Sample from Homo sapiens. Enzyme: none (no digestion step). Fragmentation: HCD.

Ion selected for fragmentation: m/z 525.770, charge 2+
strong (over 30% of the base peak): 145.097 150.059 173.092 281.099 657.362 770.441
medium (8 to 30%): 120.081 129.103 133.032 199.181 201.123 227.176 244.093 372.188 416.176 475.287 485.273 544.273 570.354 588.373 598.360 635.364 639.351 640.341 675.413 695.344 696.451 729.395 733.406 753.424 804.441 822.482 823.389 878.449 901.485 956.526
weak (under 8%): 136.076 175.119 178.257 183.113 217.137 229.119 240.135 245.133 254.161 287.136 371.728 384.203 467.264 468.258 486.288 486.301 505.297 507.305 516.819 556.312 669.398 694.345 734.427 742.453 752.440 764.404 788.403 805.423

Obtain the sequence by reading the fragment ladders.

In neutral form, the 2+ precursor at m/z 525.770 has a mass of 1049.525 Da.

From the C-terminus, the y series, with water plus one proton (19.018) as its origin:
y1 150.059: +131.041 = M
y2 281.099: +131.040 = M
y 635.364: +354.265 = a gap of unknown composition
y 764.404: +129.040 = E
y 878.449: +114.045 = N
Last y ion to MH+: 172.08 = tentatively A + T, order unknown

Reading the b ions from the N-terminus, with a proton (1.007) as the start:
b2 173.092: +172.085 = tentatively A + T, order unknown
b3 287.136: +114.044 = N
b4 416.176: +129.040 = E
b5 544.273: +128.097 = K
b6 657.362: +113.089 = L/I
b7 770.441: +113.079 = L/I
b8 901.485: +131.044 = M
From the last b ion to the whole peptide (MH+, less water): 131.04 = M

Sequence with mass gaps: <172.085>NEKLLMM. Any L could be I.

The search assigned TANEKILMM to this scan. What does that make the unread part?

The gap of 172.085 is TA, calculated 172.085.
Calculated mass 1049.525 Da; observed 1049.525 Da.

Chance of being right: 99%
Labelled peaks: a2 145.097, y1 150.059, b2 173.092, internal-IL-CO 199.181, internal-LM-CO 217.137, internal-IL 227.176, internal-NE 244.093, internal-LM 245.133, y2 281.099, b3 287.136, internal-NEK 372.188, b4 416.176, internal-NEKI 485.273, b5 544.273, y5 635.364, b6-H2O 639.351, b6 657.362, b7-NH3 753.424, y6 764.404, b7 770.441, y7 878.449, b8 901.485